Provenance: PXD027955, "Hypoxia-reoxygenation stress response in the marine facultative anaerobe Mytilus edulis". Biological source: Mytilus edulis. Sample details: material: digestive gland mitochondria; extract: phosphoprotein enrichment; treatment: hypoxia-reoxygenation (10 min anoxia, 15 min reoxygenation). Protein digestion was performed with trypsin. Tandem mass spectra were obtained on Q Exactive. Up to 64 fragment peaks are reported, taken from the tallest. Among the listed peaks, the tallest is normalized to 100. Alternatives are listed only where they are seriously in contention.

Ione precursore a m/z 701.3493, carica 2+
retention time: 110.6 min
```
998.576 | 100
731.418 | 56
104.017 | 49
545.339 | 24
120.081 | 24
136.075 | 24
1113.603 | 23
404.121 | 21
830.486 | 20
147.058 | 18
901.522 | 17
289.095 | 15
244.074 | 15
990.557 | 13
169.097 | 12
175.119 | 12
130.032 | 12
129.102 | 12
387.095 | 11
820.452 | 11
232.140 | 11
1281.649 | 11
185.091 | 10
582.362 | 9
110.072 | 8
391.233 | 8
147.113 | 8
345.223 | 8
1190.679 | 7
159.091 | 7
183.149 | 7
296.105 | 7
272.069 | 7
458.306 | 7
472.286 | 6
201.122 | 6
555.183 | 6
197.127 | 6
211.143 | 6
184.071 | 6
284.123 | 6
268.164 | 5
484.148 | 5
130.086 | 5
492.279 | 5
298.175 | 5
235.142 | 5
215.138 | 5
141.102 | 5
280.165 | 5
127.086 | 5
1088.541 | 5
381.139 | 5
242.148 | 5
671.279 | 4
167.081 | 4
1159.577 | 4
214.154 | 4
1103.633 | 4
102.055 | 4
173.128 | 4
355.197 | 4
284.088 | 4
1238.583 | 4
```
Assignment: C[Propionamide]NDPAVWSLLGR
Estimated confidence: 70%
Also possible: n/a
Ions assigned:
```
998.576 | 100 [y(9)]
731.418 | 56 [y(6)]
104.017 | 49 [n/a]
545.339 | 24 [y(5)]
120.081 | 24 [n/a]
136.075 | 24 [n/a]
1113.603 | 23 [y(10)]
404.121 | 21 [b(3)]
830.486 | 20 [y(7)]
147.058 | 18 [a(1)]
901.522 | 17 [y(8)]
289.095 | 15 [b(2)]
244.074 | 15 [n/a]
990.557 | 13 [n/a]
169.097 | 12 [internal-PA]
175.119 | 12 [y(1)]
130.032 | 12 [n/a]
129.102 | 12 [n/a]
387.095 | 11 [b(3)-17]
820.452 | 11 [n/a]
232.140 | 11 [y(2)]
1281.649 | 11 [n/a]
185.091 | 10 [n/a]
582.362 | 9 [n/a]
110.072 | 8 [n/a]
391.233 | 8 [n/a]
147.113 | 8 [n/a]
345.223 | 8 [y(3)]
1190.679 | 7 [n/a]
159.091 | 7 [Imm-W]
183.149 | 7 [n/a]
296.105 | 7 [n/a]
272.069 | 7 [b(2)-17]
458.306 | 7 [y(4)]
472.286 | 6 [n/a]
201.122 | 6 [internal-SL]
555.183 | 6 [b(5)-17]
197.127 | 6 [n/a]
211.143 | 6 [n/a]
184.071 | 6 [n/a]
284.123 | 6 [internal-DPA]
268.164 | 5 [internal-PAV]
484.148 | 5 [b(4)-17]
130.086 | 5 [n/a]
492.279 | 5 [n/a]
298.175 | 5 [n/a]
235.142 | 5 [n/a]
215.138 | 5 [n/a]
141.102 | 5 [internal-PA-28]
280.165 | 5 [n/a]
127.086 | 5 [n/a]
1088.541 | 5 [n/a]
381.139 | 5 [n/a]
242.148 | 5 [n/a]
671.279 | 4 [b(6)]
167.081 | 4 [n/a]
1159.577 | 4 [n/a]
214.154 | 4 [n/a]
1103.633 | 4 [n/a]
102.055 | 4 [n/a]
173.128 | 4 [internal-SL-28]
355.197 | 4 [n/a]
284.088 | 4 [n/a]
1238.583 | 4 [n/a]
```